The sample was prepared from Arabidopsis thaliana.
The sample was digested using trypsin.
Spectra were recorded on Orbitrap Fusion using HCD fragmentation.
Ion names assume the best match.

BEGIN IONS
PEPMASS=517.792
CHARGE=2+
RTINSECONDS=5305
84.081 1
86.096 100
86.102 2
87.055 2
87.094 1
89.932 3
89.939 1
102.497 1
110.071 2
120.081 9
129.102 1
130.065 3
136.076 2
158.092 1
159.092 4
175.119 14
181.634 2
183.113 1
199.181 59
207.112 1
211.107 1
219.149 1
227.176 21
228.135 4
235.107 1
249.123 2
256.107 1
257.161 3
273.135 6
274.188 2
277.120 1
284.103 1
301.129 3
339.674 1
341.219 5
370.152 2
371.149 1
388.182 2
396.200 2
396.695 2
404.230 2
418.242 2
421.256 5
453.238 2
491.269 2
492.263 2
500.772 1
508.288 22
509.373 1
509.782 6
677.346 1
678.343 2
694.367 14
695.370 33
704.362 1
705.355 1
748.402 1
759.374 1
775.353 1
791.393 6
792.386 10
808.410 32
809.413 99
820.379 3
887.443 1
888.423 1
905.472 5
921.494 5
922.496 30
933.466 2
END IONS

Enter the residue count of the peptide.
Peptide length = 8 residues.

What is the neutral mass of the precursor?
1033.569 Da, i.e. (m/z − 1.00728) × 2.

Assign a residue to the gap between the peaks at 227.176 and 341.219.
Here the gap is 114.043, a match for asparagine (N) with its residue mass of 114.043.

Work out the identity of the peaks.
86.096 (L/I immonium); 199.181 (a2); 808.410 (y6); 508.288 (y4); 227.176 (b2); 175.119 (y1); 694.367 (y5); 120.081 (F immonium); 273.135 (int(NW-CO)); 341.219 (b3); 421.256 (y3); 921.494 (y7); 228.135 (int(LN)); 159.092 (W immonium); 301.129 (int(NW)); 257.161 (y2-NH3); 87.055 (N immonium); 274.188 (y2); 404.230 (y3-NH3); 677.346 (y5-NH3); 235.107 (int(SF)); 158.092 (y1-NH3); 207.112 (int(SF-CO))

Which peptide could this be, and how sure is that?
ILNWSFVR
Estimated probability: 99%

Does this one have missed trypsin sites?
It has none.

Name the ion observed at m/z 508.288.
The m/z 508.288 peak is y4, meaning the last 4 residues (SFVR), charge 1+.